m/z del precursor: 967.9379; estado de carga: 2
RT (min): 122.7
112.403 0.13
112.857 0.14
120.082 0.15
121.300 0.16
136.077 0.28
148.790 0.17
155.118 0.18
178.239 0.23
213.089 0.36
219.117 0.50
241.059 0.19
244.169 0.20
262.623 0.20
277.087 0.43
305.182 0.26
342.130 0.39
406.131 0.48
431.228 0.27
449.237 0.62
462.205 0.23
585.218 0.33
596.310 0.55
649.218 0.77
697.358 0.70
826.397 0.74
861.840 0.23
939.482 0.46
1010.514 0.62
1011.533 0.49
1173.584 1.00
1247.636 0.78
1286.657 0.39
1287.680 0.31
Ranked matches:
1) M[+15.9949]EENEIYAIETFGSTGK: 99%
Modifications: oxidation on M1
Precursor error: -0.1 ppm
Neutral mass: 1933.861 Da
Labelled peaks: 305.182 (y3) | 449.237 (y5) | 596.310 (y6) | 697.358 (y7) | 826.397 (y8) | 939.482 (y9) | 1010.514 (y10) | 1173.584 (y11) | 1286.657 (y12) | 277.087 (b2) | 406.131 (b3) | 649.218 (b5) | 431.228 (y5-H2O) | 213.089 (b2-CH4SO) | 342.130 (b3-CH4SO) | 585.218 (b5-CH4SO) | 120.082 (F immonium) | 136.077 (Y immonium)

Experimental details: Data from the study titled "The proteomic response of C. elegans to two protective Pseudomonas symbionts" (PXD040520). Species of origin: Caenorhabditis elegans. The sample: material: whole body; genotype: wild type; treatment: Pseudomonas lurida MYb11; time: 12 h post L4 (young adult); medium: peptone-free medium plates. Peptides were generated by digestion with trypsin. The measurements used Orbitrap Fusion Lumos as the mass spectrometer and HCD for fragmentation.